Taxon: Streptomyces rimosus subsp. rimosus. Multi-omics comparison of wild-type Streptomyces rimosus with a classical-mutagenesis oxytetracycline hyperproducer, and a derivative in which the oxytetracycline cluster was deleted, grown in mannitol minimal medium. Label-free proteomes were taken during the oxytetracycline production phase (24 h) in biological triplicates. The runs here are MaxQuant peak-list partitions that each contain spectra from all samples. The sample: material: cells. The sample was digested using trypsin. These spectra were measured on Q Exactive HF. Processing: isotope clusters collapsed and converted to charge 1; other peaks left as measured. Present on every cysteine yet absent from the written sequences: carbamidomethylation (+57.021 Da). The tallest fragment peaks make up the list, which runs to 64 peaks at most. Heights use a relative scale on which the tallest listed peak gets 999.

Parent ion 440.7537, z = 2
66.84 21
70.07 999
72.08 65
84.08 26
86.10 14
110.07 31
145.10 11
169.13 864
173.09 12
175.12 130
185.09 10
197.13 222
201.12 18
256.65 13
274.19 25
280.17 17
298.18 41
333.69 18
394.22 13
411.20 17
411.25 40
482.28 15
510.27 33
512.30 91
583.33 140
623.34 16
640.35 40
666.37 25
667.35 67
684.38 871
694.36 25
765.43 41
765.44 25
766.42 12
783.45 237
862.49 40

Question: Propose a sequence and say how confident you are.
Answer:
1. PVTATHVR [confident, 99%]

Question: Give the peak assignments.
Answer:
70.07  imm(P)
72.08  imm(V)
110.07  imm(H)
145.10  internal TA-CO
169.13  a2
173.09  internal TA
175.12  y1
197.13  b2
201.12  internal VT
256.65  y4^2+
274.19  y2
280.17  b3-H2O
298.18  b3
333.69  y6-H2O^2+
394.22  y3-NH3
411.20  internal TATH
411.25  y3
512.30  y4
583.33  y5
666.37  y6-H2O
667.35  y6-NH3
684.38  y6
765.44  y7-H2O
766.42  y7-NH3
783.45  y7

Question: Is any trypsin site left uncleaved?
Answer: It has none.

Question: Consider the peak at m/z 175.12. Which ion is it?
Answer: Ion y1 is the peak at m/z 175.12: the last residue (R), charge 1+.